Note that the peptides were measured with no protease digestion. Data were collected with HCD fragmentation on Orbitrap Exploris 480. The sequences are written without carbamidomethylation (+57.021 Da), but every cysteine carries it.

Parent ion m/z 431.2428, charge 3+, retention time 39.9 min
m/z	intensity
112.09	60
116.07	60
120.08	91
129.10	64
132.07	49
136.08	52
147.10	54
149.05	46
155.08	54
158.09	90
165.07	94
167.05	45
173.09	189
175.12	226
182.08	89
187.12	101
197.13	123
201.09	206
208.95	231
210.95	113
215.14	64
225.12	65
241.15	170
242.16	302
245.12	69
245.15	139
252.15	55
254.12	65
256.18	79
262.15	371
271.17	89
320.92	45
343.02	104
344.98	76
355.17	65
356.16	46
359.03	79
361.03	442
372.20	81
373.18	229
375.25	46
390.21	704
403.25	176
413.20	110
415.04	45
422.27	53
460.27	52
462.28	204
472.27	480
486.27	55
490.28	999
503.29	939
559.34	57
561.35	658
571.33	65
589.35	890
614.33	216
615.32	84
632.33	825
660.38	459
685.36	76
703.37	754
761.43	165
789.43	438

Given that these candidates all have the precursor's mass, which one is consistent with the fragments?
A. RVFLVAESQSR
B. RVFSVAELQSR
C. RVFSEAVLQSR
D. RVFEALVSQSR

B: RVFSVAELQSR. The matched b and y ions number 5 for A, 13 for B, 9 for C and 5 for D.

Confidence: firm
Peak labels: immonium R-NH3 (112.09), b2-NH3++ (120.08), y1-NH3 (158.09), internal-AE-CO (173.09), y1 (175.12), internal-AE (201.09), y2-NH3 (245.12), y4++ (252.15), b2 (256.18), y2 (262.15), y3-H2O (372.20), y3-NH3 (373.18), a3 (375.25), y3 (390.21), b3 (403.25), a4 (462.28), b4-H2O (472.27), y4-NH3 (486.27), b4 (490.28), y4 (503.29), a5 (561.35), b5-H2O (571.33), b5 (589.35), y5-H2O (614.33), y5 (632.33), b6 (660.38), y6-H2O (685.36), y6 (703.37), a7 (761.43), b7 (789.43)